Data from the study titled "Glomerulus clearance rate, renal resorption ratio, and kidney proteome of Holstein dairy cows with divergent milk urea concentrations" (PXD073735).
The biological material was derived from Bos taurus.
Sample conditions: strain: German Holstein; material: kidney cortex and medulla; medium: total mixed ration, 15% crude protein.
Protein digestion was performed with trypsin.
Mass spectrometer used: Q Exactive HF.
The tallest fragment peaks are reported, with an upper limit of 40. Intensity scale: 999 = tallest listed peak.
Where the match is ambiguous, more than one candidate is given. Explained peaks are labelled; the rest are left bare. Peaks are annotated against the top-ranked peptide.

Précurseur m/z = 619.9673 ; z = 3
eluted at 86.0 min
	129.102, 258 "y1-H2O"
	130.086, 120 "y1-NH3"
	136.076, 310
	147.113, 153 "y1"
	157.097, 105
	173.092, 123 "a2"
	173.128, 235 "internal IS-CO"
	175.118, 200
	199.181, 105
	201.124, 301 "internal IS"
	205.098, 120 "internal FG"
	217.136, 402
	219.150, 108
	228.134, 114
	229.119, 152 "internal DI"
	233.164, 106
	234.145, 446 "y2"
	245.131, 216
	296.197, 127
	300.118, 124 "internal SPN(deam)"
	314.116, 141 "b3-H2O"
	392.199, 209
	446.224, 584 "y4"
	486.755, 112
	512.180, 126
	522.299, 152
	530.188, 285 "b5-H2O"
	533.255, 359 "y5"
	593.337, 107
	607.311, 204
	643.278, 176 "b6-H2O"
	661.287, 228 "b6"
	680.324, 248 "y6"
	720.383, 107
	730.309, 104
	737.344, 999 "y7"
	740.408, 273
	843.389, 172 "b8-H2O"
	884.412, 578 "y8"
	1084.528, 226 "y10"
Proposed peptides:
* EAMTDIISLFGFSPN(deam)SK | 0.98
Formula: C83H128N18O28S; Calculated monoisotopic mass: 1856.8866 Da; Protein: Carnitine O-palmitoyltransferase 1, muscle isoform (CPT1A, A0A3Q1M507); Location: 756-772; Organism: Bos taurus; Precursor neutral mass: 1856.880 Da